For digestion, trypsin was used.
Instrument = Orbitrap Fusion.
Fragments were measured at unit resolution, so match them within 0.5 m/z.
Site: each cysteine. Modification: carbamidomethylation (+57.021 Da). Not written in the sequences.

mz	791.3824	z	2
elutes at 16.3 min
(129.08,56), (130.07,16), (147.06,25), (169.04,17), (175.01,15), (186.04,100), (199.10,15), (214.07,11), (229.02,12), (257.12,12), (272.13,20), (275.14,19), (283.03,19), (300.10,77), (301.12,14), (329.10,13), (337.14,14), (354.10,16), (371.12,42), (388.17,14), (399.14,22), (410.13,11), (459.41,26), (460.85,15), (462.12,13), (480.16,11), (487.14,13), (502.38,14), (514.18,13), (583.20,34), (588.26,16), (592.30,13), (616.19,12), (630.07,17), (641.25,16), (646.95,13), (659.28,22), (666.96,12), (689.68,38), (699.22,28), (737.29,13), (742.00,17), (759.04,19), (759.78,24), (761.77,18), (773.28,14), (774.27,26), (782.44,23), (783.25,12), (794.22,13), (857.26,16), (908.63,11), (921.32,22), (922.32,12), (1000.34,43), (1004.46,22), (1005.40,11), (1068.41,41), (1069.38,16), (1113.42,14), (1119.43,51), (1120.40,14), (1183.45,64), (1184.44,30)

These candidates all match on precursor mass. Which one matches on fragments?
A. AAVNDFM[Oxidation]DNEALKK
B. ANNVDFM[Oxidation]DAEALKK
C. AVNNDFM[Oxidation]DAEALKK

Choice B, ANNVDFM[Oxidation]DAEALKK.

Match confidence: 99%
Fragment ions: 129.08 (y1-H2O); 147.06 (y1); 169.04 (b2-NH3); 186.04 (b2); 257.12 (y2-H2O); 272.13 (a3); 275.14 (y2); 283.03 (b3-NH3); 300.10 (b3); 371.12 (a4 or y3-NH3); 388.17 (y3); 399.14 (b4); 459.41 (y4); 514.18 (b5); 588.26 (y5); 592.30 (y10++); 659.28 (y6); 774.27 (y7); 782.44 (precursor-H2O++); 921.32 (y8); 922.32 (y8 isotope); 1068.41 (y9); 1069.38 (y9 isotope); 1183.45 (y10); 1184.44 (y10 isotope)